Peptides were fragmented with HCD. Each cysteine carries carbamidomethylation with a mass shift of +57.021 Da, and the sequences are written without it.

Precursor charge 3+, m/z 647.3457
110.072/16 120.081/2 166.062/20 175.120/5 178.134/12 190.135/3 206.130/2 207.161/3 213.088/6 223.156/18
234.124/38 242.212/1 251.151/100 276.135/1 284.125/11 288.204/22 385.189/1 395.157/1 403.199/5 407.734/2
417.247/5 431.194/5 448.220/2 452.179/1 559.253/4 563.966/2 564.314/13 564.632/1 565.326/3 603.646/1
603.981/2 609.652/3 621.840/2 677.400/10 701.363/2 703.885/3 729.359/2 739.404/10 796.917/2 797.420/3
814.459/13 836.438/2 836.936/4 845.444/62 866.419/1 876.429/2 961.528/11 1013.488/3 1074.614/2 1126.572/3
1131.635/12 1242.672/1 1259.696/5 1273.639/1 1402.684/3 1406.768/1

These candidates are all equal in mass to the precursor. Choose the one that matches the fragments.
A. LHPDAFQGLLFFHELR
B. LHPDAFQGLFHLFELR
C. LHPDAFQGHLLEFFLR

Candidate B, LHPDAFQGLFHLFELR. Matches among the b and y ions: 15 for A, 19 for B and 12 for C.

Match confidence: near certain, 99%
Assigned peaks: 110.072 (immonium H); 120.081 (immonium F); 175.120 (y1); 213.088 (internal-PD); 223.156 (a2); 251.151 (b2); 276.135 (internal-FQ); 284.125 (internal-PDA); 288.204 (y2); 407.734 (y6++); 417.247 (y3); 431.194 (internal-PDAF); 559.253 (internal-PDAFQ); 563.966 (y14+++); 564.314 (y4); 609.652 (y15+++); 621.840 (y10-NH3++); 677.400 (y5); 703.885 (y11++); 739.404 (y12++); 796.917 (y13++); 797.420 (y13++ isotope); 814.459 (y6); 836.438 (y14-H2O++); 836.936 (y14-NH3++); 845.444 (y14++); 866.419 (b8); 961.528 (y7); 1074.614 (y8); 1126.572 (b10); 1131.635 (y9); 1242.672 (y10-NH3); 1259.696 (y10); 1406.768 (y11)